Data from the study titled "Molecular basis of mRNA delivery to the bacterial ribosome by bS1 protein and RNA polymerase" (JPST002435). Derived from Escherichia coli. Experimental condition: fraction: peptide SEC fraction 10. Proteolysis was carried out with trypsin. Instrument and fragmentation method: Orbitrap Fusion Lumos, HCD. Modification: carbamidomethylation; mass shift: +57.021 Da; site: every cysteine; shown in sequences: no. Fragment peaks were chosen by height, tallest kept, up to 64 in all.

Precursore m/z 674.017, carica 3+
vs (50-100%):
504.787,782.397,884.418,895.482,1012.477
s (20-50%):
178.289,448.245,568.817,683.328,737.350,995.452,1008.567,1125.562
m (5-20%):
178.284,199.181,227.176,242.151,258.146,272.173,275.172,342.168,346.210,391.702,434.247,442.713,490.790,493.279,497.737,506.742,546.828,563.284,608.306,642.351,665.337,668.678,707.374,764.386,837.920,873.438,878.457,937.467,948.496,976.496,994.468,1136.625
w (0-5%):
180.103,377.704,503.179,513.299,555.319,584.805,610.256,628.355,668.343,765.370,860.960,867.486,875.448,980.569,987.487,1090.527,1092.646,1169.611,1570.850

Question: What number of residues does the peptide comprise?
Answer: Residues: 16.

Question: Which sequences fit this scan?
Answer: {"QRWPDVLLQFEDFAQK": "99%"}

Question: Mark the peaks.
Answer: 199.181 (internal LL-28); 227.176 (internal LL); 242.151 (internal LQ); 258.146 (y2-17); 275.172 (y2); 342.168 (b5(2+)); 346.210 (y3); 391.702 (b6(2+)); 442.713 (y7(2+)); 448.245 (b7(2+)); 493.279 (y4); 497.737 (y8-18(2+)); 504.787 (b8(2+)); 506.742 (y8(2+)); 563.284 (y9(2+)); 568.817 (b9(2+)); 608.306 (y5); 642.351 (b10(2+)); 668.343 (precursor-17(3+)); 683.328 (b5); 737.350 (y6); 764.386 (b12(2+)); 765.370 (b6-17); 782.397 (b6); 837.920 (b13(2+)); 867.486 (a7); 873.438 (b14(2+)); 878.457 (b7-17); 884.418 (y7); 895.482 (b7); 937.467 (b15(2+)); 980.569 (a8); 994.468 (y8-18); 995.452 (y8-17); 1008.567 (b8); 1012.477 (y8); 1125.562 (y9); 1136.625 (b9)

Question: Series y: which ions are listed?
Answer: y2, y3, y4, y5, y6, y7, y8 and y9.